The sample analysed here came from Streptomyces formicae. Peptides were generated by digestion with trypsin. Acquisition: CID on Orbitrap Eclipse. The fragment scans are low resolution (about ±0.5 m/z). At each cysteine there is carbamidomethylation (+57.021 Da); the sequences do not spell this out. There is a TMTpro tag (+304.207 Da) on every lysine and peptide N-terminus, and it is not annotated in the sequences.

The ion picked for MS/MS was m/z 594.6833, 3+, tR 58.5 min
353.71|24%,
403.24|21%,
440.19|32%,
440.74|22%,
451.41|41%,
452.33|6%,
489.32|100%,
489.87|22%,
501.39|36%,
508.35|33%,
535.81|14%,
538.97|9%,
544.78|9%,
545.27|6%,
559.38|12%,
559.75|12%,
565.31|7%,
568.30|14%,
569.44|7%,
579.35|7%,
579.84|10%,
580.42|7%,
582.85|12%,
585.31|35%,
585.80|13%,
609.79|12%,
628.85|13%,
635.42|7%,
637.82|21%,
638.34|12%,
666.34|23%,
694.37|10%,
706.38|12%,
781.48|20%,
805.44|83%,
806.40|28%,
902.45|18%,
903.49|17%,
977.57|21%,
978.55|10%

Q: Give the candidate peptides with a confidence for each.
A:
#1 TYHVPVSVSGK, very high, 99%

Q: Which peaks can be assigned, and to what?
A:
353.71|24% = b_3 2+,
403.24|21% = b_4 2+,
440.19|32% = unassigned,
440.74|22% = y_6 2+,
451.41|41% = y_1,
452.33|6% = y_1 isotope,
489.32|100% = y_7 2+,
489.87|22% = unassigned,
501.39|36% = b_6 2+,
508.35|33% = y_2,
535.81|14% = b_7-H2O 2+,
538.97|9% = y_8 2+,
544.78|9% = b_7 2+,
545.27|6% = unassigned,
559.38|12% = unassigned,
559.75|12% = unassigned,
565.31|7% = unassigned,
568.30|14% = unassigned,
569.44|7% = unassigned,
579.35|7% = unassigned,
579.84|10% = unassigned,
580.42|7% = unassigned,
582.85|12% = unassigned,
585.31|35% = b_8-H2O 2+,
585.80|13% = unassigned,
609.79|12% = unassigned,
628.85|13% = b_9-H2O 2+,
635.42|7% = unassigned,
637.82|21% = b_9 2+,
638.34|12% = unassigned,
666.34|23% = b_10 2+,
694.37|10% = y_4,
706.38|12% = b_3,
781.48|20% = y_5,
805.44|83% = b_4,
806.40|28% = b_4 isotope,
902.45|18% = b_5,
903.49|17% = unassigned,
977.57|21% = y_7,
978.55|10% = y_7 isotope

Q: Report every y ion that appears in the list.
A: y1, y2, y4, y5, y6, y7 and y8.

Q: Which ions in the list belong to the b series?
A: b3, b4, b5, b6, b7, b9 and b10.

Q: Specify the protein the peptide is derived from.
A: Putative secreted protein (KY5_0310c, A0A291Q1F6), residues 707 to 717.